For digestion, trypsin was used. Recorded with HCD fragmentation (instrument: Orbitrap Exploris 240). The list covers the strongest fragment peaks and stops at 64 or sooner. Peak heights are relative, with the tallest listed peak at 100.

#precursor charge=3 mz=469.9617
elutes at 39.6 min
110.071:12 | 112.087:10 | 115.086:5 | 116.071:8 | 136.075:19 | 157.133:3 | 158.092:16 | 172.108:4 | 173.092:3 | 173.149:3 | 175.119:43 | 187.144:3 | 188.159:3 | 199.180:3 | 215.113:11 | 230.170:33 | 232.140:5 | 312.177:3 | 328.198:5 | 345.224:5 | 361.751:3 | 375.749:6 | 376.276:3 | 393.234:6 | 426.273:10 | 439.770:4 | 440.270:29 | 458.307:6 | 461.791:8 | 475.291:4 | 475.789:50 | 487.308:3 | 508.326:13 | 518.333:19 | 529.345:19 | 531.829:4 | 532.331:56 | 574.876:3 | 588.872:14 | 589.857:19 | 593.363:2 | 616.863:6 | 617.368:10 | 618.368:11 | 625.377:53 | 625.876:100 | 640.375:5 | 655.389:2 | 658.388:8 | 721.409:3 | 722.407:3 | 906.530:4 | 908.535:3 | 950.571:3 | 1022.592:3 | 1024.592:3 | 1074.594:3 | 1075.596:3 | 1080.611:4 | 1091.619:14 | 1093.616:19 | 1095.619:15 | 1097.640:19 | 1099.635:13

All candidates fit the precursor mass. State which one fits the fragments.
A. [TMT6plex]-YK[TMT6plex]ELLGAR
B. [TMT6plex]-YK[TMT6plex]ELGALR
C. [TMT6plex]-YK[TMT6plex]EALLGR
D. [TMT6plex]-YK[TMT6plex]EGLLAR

C ([TMT6plex]-YK[TMT6plex]EALLGR).

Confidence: 99%
Peak assignments: b5^2+ at 532.331; b4^2+ at 475.789; y1 at 175.119; whole tag at 230.170; b3^2+ at 440.270; y5 at 529.345; Y immonium at 136.075; y1-NH3 at 158.092; b6^2+ at 588.872; y7^2+ at 508.326; y2-NH3 at 215.113; R-NH3 immonium at 112.087; y6 at 658.388; b2^2+ at 375.749; y4 at 458.307; b1 at 393.234; y2 at 232.140; y3-NH3 at 328.198; y6-H2O at 640.375; y3 at 345.224; K[TMT6plex]E internal at 487.308; b4 at 950.571